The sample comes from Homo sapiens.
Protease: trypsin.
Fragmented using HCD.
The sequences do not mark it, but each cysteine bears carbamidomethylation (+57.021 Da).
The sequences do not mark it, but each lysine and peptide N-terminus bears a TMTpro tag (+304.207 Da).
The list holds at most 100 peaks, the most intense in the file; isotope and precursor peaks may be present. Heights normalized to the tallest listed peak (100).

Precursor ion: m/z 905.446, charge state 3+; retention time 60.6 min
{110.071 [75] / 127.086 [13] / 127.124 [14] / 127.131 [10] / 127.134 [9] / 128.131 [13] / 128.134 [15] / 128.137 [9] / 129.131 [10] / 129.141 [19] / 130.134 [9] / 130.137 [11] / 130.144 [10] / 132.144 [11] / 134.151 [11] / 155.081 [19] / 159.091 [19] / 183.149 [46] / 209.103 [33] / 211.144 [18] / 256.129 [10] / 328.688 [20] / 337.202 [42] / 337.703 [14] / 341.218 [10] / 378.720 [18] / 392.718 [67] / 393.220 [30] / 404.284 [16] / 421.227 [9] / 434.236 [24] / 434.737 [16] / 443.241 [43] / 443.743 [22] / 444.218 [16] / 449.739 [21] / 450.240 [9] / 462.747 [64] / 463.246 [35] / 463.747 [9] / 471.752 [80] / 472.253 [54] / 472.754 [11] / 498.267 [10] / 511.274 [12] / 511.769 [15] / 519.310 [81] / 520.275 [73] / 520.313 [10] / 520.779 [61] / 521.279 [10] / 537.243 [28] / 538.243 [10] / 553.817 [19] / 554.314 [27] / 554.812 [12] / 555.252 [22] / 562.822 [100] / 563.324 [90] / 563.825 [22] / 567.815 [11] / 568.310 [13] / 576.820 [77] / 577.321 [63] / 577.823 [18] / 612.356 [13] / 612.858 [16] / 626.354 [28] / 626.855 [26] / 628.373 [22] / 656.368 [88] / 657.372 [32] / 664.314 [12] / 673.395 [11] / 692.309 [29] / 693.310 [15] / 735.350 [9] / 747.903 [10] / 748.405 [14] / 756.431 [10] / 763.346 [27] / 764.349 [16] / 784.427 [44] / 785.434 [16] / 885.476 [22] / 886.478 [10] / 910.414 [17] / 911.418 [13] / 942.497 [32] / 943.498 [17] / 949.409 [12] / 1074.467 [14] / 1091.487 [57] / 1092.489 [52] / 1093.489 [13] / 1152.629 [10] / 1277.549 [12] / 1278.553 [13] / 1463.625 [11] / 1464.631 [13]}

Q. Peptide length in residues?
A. Residue count: 22.

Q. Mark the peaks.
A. 537.243 = y4+; 1091.487 = y10+; 1277.549 = y12+; 1463.625 = y13+; 404.284 = b1+; 519.310 = b2+; 656.368 = b3+; 328.688 = b3++; 784.427 = b4+; 392.718 = b4++; 885.476 = b5+; 443.241 = b5++; 942.497 = b6+; 471.752 = b6++; 520.275 = b7++; 1152.629 = b8+; 576.820 = b8++; 626.354 = b9++; 747.903 = b11++; 1074.467 = y10-NH3+; 434.236 = b5-H2O++; 462.747 = b6-H2O++; 511.274 = b7-H2O++; 511.769 = b7-NH3++; 567.815 = b8-H2O++; 568.310 = b8-NH3++; 628.373 = a3+; 756.431 = a4+; 127.086 = int(GP-CO); 155.081 = int(GP); 183.149 = int(PI-CO); 209.103 = int(HA); 211.144 = int(PI); 256.129 = int(TGP); 555.252 = int(PGTNGQ); 110.071 = imm. H; 159.091 = imm. W; 127.124 = reporter ion; 127.131 = reporter ion; 127.134 = reporter ion; 128.131 = reporter ion; 128.134 = reporter ion; 128.137 = reporter ion; 129.131 = reporter ion; 129.141 = reporter ion; 130.134 = reporter ion; 130.137 = reporter ion; 130.144 = reporter ion; 132.144 = reporter ion; 134.151 = reporter ion; 393.220 = b4++ isotope; 434.737 = b5-H2O++ isotope; 443.743 = b5++ isotope; 463.246 = b6-H2O++ isotope; 463.747 = b6-H2O++ 2nd isotope; 472.253 = b6++ isotope; 472.754 = b6++ 2nd isotope; 520.313 = b2+ isotope; 520.779 = b7++ isotope; 521.279 = b7++ 2nd isotope; 538.243 = y4+ isotope; 577.321 = b8++ isotope; 577.823 = b8++ 2nd isotope; 626.855 = b9++ isotope; 657.372 = b3+ isotope; 748.405 = b11++ isotope; 785.434 = b4+ isotope; 886.478 = b5+ isotope; 943.498 = b6+ isotope; 1092.489 = y10+ isotope; 1093.489 = y10+ 2nd isotope; 1278.553 = y12+ isotope; 1464.631 = y13+ isotope

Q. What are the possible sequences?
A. VDHQTGPIVWGEPGTNGQHAFY
Confidence in the match: secure, 99%
Next best: none found

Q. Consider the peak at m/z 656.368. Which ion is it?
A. m/z 656.368: b3+, the first 3 residues (VDH), charge 1+.

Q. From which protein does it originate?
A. Glucose-6-phosphate isomerase (GPI, P06744), residues 371 to 392.